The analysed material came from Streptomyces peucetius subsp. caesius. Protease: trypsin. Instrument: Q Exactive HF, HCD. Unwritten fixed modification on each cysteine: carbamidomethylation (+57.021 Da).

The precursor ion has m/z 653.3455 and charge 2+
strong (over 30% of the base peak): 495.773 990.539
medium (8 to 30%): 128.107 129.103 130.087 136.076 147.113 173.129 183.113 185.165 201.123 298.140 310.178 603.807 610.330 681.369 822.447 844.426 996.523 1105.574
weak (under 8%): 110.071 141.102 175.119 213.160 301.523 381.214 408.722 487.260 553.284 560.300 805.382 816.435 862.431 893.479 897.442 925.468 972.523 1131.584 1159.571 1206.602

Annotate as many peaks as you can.
147.113 (y1 +K); 310.178 (y2 +Y); 381.214 (y3 +A); 822.447 (y7); 893.479 (y8 +A); 990.539 (y9 +P); 495.773 (y9++); 1105.574 (y10 +D); 553.284 (y10++); 1206.602 (y11 +T); 603.807 (y11++); 201.123 (b2 +VT); 925.468 (b9); 996.523 (b10 +A); 1159.571 (b11 +Y); 129.103 (y1-H2O); 130.087 (y1-NH3); 972.523 (y9-H2O); 487.260 (y9-NH3++); 183.113 (b2-H2O); 298.140 (b3-H2O); 173.129 (a2); 1131.584 (a11); 610.330 (internal PAGRVE); 136.076 (immonium Y)

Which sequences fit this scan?
VTDPAGRVEAYK
Posterior probability: 99%
Runners-up: none in contention

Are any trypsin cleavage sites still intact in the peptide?
1 (after R7).

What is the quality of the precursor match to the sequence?
Taking 653.3435 as the calculated m/z, the error equals +3.0 ppm.